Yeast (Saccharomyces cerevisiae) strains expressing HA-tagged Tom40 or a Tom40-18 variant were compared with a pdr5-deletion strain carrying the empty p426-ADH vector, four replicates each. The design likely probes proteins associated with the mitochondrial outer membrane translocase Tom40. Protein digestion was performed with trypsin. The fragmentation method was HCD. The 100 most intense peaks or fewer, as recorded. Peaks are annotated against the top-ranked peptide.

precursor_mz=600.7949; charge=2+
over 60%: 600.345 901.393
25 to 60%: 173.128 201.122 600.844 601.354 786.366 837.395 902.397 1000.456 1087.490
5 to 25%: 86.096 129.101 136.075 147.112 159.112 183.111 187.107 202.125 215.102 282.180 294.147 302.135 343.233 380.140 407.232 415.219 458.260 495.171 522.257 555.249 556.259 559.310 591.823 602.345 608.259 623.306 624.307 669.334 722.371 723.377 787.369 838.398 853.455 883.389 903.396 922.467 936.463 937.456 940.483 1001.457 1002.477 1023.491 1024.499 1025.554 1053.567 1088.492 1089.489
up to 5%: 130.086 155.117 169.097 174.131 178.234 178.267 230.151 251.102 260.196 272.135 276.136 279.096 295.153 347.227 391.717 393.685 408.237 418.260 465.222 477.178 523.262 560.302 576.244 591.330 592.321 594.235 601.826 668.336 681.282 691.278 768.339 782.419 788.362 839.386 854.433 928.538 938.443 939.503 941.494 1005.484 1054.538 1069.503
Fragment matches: y7+ 901.393, b2+ 201.122, y7-CH4SO+ 837.395, y6+ 786.366, a2+ 173.128, y8+ 1000.456, y9+ 1087.490, y7+ iso1 902.397, imm(L/I) 86.096, y2+ 294.147, y5+ 623.306, y8-CH4SO+ 936.463, b3-H2O+ 282.180, y9+ iso1 1088.492, y9-CH4SO+ 1023.491, y7-CH4SO+ iso1 838.398, y8+ iso1 1001.457, y6-CH4SO+ 722.371, y6+ iso1 787.369, internal SV-CO 159.112, internal SV 187.107, y3+ 407.232, y4+ 522.257, y1+ 147.112, y9-CH4SO+ iso1 1024.499, y5-CH4SO+ 559.310, internal VD 215.102, internal SVD 302.135, internal DYTD 495.171, y7+ iso2 903.396, y1-H2O+ 129.101, b4+ 415.219, b2-H2O+ 183.111, y6-CH4SO+ iso1 723.377, y5+ iso1 624.307, y4-CH4SO+ 458.260, b2+ iso1 202.125, imm(Y) 136.075, y9+ iso2 1089.489, y3-CH4SO+ 343.233, y7-H2O+ 883.389, internal DY 279.096, y1-NH3+ 130.086, y2-H2O+ 276.136, y4+ iso1 523.262, a2+ iso1 174.131, internal DY-CO 251.102, y6++ 393.685, y3+ iso1 408.237, internal SV-H2O 169.097, y2+ iso1 295.153
Rank 1: LSVDYTDIM[Oxidation]K (confident)
Molecular formula: C52H85N11O19S | Theoretical neutral mass: 1199.5744 Da | Matched intensity: 65% | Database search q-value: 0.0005 | Observed mass: 1199.575 Da | Order taken from the database: none